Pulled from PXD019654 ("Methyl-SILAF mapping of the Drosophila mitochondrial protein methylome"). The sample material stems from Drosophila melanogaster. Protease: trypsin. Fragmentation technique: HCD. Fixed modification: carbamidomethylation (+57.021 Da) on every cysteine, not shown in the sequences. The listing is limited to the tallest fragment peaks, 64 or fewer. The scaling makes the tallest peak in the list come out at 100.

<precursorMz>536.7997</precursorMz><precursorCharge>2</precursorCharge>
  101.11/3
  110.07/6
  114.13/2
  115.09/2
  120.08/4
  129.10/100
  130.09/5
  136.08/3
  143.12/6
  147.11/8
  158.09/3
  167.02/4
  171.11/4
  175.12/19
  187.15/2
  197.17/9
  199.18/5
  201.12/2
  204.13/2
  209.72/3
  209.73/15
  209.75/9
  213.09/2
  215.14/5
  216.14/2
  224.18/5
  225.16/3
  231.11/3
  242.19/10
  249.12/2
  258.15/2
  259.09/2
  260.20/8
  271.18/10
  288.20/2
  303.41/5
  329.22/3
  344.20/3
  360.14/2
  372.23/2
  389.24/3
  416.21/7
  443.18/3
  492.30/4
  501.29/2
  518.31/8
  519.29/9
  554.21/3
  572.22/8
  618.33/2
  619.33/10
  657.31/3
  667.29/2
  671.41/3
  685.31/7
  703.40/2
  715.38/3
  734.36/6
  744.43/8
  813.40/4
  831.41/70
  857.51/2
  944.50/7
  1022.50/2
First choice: KLPDTEELK
Estimated confidence: very strong
Modified residues: none
Calculated monoisotopic mass: 1071.5812 Da
Precursor mass error: +3.4 ppm
Cleavages seen: 7 of 8
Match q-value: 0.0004
From protein: 3-hydroxyisobutyryl-CoA hydrolase, mitochondrial (Hibch, Q86BP1)
Residues: 377-385
Taxon: Drosophila melanogaster
Interpreted peaks: 101.11: a(1), 129.10: y(1)-H2O, 130.09: y(1)-NH3, 147.11: y(1), 224.18: b(2)-H2O, 225.16: b(2)-NH3, 242.19: b(2), 260.20: y(2), 360.14: int. TEE, 389.24: y(3), 416.21: y(7)++, 443.18: int. PDTE, 572.22: int. PDTEE, 619.33: y(5), 685.31: int. PDTEEL, 734.36: y(6), 813.40: b(7), 831.41: y(7), 944.50: y(8)